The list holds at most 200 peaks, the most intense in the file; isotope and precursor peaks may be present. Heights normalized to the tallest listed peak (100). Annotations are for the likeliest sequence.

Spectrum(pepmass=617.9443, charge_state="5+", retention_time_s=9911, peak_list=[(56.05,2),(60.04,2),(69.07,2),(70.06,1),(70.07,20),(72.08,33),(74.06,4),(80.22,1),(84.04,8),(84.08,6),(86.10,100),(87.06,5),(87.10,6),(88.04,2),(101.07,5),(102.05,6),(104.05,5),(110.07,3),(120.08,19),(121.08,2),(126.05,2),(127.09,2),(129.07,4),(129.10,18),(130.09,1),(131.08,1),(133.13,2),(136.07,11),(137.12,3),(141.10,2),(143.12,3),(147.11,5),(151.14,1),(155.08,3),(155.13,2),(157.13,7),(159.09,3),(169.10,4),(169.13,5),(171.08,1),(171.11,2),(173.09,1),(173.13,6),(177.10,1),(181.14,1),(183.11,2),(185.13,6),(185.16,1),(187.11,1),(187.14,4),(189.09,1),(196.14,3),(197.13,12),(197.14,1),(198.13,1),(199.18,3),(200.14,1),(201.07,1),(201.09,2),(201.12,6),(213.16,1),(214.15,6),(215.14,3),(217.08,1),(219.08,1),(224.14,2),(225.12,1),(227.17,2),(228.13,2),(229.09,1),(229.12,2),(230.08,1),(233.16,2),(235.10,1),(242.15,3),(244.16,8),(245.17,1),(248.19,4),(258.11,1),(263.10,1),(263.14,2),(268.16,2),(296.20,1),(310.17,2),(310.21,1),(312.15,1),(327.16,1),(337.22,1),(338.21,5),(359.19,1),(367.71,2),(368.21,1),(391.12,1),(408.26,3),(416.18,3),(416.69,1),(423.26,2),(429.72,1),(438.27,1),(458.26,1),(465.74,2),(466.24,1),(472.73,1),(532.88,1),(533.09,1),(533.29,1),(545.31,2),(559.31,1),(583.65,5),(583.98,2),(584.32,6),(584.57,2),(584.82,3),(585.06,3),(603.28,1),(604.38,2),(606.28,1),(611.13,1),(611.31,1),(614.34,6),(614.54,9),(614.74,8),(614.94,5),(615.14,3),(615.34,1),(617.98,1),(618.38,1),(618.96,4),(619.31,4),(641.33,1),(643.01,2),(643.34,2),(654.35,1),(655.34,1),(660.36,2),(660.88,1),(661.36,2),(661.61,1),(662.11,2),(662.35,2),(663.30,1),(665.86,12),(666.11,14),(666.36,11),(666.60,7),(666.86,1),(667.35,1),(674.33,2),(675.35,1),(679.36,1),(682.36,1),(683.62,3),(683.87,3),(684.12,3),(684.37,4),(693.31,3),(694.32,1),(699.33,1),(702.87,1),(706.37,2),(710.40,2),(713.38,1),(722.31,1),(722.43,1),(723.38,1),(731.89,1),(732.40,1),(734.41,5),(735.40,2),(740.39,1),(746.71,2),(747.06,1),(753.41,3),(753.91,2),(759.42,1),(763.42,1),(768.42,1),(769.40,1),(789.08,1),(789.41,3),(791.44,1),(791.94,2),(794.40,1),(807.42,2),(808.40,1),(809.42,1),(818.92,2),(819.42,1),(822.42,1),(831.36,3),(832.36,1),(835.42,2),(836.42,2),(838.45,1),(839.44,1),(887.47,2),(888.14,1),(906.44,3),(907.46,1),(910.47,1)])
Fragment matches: 86.10 -> Imm-L/I, 72.08 -> Imm-V, 70.07 -> Imm-P, 129.10 -> y1-H2O+, 197.13 -> int(PV), 136.07 -> Imm-Y, 614.54 -> precursor-NH3^5, 614.74 -> precursor-NH3^5 iso1, 84.04 -> Imm-E-H2O, 157.13 -> int(LA-CO), 102.05 -> Imm-E, 614.34 -> precursor-H2O^5, 201.12 -> int(SL), 173.13 -> int(SL-CO), 214.15 -> a2+, 185.13 -> int(LA), 84.08 -> Imm-K-NH3, 87.10 -> Imm-L/I iso1, 169.13 -> int(PV-CO), 614.94 -> precursor-NH3^5 iso2, 147.11 -> y1+, 101.07 -> a1+, 583.65 -> y15+++, 87.06 -> Imm-N, 338.21 -> b3-NH3+, 104.05 -> Imm-M, 734.41 -> y6+, 74.06 -> y1++, 169.10 -> int(AP), 753.41 -> y13++, 242.15 -> b2+, 199.18 -> int(IL-CO), 408.26 -> b4-H2O+, 615.14 -> precursor-NH3^5 iso3, 310.17 -> y2+, 229.12 -> int(DI), 583.98 -> y15+++ iso1, 60.04 -> Imm-S, 545.31 -> y14+++, 88.04 -> Imm-D, 228.13 -> int(LN), 367.71 -> y6++, 227.17 -> int(IL), 423.26 -> y3+, 753.91 -> y13++ iso1, 887.47 -> y23+++, 268.16 -> int(APV), 183.11 -> int(SL-H2O), 604.38 -> b6-H2O+, 141.10 -> int(AP-CO), 224.14 -> b2-H2O+, 660.36 -> b12-H2O++, 217.08 -> int(TD), 225.12 -> b2-NH3+, 130.09 -> y1-NH3+, 296.20 -> int(PVV), 189.09 -> int(TD-CO), 200.14 -> int(LN-CO), 312.15 -> int(DPV), 458.26 -> int(IKTD), 359.19 -> y6-NH3++, 198.13 -> int(PV) iso1, 368.21 -> y6++ iso1, 789.08 -> y20+++, 337.22 -> b3-H2O+
Rank 1: QILAPVVKEIMDDKSLNIKTDPVDIYK
Confidence: 90%
Mods: none | Precursor mass error: +2.3 ppm | Intensity explained: 58% | Bonds covered: 10 of 26 | Protein match: Ras GTPase-activating-like protein IQGAP1 (IQGAP1, P46940) | Residues: 1070-1096 | Organism: Homo sapiens | Order taken from the database: Q1-I2, L3-A4, P5-V7, K8-D12, S15-D21, P22-D24

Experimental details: Sample species: Homo sapiens. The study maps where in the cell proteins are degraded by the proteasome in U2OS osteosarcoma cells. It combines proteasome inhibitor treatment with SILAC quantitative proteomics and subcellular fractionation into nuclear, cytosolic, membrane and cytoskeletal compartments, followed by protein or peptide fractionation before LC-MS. Recorded for this sample: strain: U2OS; material: cells; method: SILAC labelling, Q Exactive. Proteolytic enzyme: trypsin. Fragmentation was carried out by HCD.